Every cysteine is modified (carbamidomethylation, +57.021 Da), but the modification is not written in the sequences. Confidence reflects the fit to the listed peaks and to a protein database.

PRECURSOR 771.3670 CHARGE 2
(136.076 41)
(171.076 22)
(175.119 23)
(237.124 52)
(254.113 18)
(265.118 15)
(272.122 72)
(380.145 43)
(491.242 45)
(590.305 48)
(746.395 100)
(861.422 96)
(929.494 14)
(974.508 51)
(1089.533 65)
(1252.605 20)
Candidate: STTYDIDGVVMANR
Match confidence: 0.99
Other contenders: -
Formula: C64H104N18O24S | Theoretical neutral mass: 1540.7192 Da | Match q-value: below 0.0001 | Precursor neutral mass: 1540.719 Da | Order taken from the database: S1-T3, G8-V9, M11-N13
Matched peaks:
- 746.395: y7
- 861.422: y8
- 272.122: b3-18
- 1089.533: y10
- 237.124: internal TY-28
- 974.508: y9
- 590.305: y5
- 491.242: y4
- 380.145: internal TYD
- 136.076: immonium Y
- 175.119: y1
- 171.076: b2-18
- 1252.605: y11
- 265.118: internal TY

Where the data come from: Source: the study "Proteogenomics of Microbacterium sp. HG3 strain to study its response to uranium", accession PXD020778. Sample: Microbacterium sp. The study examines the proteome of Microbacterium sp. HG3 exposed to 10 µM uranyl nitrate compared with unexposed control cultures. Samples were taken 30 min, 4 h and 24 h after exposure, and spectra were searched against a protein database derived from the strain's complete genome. Recorded for this sample: strain: HG3. Protease for the digest: trypsin. Data acquired on Q Exactive HF.